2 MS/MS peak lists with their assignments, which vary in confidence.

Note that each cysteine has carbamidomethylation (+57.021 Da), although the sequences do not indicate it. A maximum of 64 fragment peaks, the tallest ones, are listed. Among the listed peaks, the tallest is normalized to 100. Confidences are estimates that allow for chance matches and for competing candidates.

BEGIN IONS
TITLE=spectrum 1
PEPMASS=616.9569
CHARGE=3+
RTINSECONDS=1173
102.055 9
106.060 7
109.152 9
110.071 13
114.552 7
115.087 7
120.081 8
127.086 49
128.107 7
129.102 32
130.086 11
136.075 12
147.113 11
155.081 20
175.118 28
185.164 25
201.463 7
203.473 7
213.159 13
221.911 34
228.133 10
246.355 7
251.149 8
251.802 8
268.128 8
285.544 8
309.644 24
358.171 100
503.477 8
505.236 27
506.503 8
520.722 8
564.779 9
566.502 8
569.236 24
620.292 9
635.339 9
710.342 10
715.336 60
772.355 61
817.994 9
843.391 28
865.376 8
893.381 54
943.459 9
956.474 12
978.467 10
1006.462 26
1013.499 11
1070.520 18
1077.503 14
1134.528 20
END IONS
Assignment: GPP[Oxidation]GPM[Oxidation]GPP[Oxidation]GLAGPP[Oxidation]GESGR
Confidence in the match: low, 45%
Runners-up: GPP[Oxidation]GP[Oxidation]MGPP[Oxidation]GLAGPP[Oxidation]GESGR (very low, 15%); GPP[Oxidation]GPMGP[Oxidation]P[Oxidation]GLAGPP[Oxidation]GESGR (very low, 10%)
The fragments leave the site open.
Fragment annotation under the best match: y7(2+) = 358.171 | y8 = 772.355 | y7 = 715.336 | b10 = 893.381 | a2 = 127.086 | y1 = 175.118 | y9 = 843.391 | y5 = 505.236 | b11 = 1006.462 | y6(2+) = 309.644 | b6 = 569.236 | b13 = 1134.528 | b2 = 155.081 | b13-64 = 1070.520 | b12 = 1077.503 | y10 = 956.474 | y11 = 1013.499 | a11 = 978.467 | immonium E = 102.055 | b3 = 268.128

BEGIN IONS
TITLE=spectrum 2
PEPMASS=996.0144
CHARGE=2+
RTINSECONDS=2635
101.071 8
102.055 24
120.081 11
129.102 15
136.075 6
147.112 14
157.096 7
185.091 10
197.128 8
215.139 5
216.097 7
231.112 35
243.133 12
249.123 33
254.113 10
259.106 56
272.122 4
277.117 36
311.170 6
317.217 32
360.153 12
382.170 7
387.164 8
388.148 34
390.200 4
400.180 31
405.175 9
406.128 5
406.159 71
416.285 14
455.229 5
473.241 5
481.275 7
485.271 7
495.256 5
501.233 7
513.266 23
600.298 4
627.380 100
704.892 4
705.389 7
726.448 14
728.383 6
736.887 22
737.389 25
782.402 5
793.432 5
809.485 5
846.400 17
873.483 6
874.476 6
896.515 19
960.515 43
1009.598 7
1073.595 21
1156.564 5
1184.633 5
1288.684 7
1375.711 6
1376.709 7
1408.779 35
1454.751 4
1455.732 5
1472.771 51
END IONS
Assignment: EFQ[Deamidated]LPSSQISM[Oxidation]VPNVGLK
Confidence in the match: very high, 98%
Modifications: deamidation on Q3 and oxidation on M11
Fragment annotation: y6 = 627.380 | b3 = 406.159 | b2-18 = 259.106 | y14 = 1472.771 | y9 = 960.515 | b2 = 277.117 | y14-64 = 1408.779 | b3-18 = 388.148 | a2 = 249.123 | y3 = 317.217 | int. PSSQ = 400.180 | y14(2+) 13C = 737.389 | a1 = 102.055 | int. PSSQI = 513.266 | y14(2+) = 736.887 | y10 = 1073.595 | y9-64 = 896.515 | y1-18 = 129.102 | y1 = 147.112 | y4 = 416.285 | y7 = 726.448 | int. Q[Deamidated]L = 243.133 | immonium F = 120.081 | int. PSS-18 = 254.113 | int. PS = 185.091 | immonium Q = 101.071 | int. VP = 197.128 | int. SQ = 216.097 | int. VG = 157.096 | y13 13C = 1376.709 | y14-64(2+) 13C = 705.389 | y10-64 = 1009.598 | y12 = 1288.684 | int. PNVGL = 481.275 | b4-18 = 501.233 | int. VPN = 311.170 | y13 = 1375.711 | y14-17(2+) = 728.383 | y8 = 873.483 | y14-17 = 1455.732 | int. Q[Deamidated]L-28 = 215.139 | y11-17 = 1184.633 | y8-64 = 809.485 | y15(2+) = 793.432 | int. FQ[Deamidated]L = 390.200 | int. PSS = 272.122 | y14-64(2+) = 704.892 | int. PSSQIS = 600.298 | y14-18 = 1454.751

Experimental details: The sample originates from Homo sapiens. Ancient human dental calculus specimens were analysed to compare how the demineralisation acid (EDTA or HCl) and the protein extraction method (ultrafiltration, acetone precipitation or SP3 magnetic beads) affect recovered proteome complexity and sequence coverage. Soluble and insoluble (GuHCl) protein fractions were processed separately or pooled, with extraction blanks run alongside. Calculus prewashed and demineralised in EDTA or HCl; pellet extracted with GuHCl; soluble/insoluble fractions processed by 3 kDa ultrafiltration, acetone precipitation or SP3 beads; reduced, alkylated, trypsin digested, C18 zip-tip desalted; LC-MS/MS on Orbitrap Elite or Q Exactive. The proteins underwent trypsin digestion.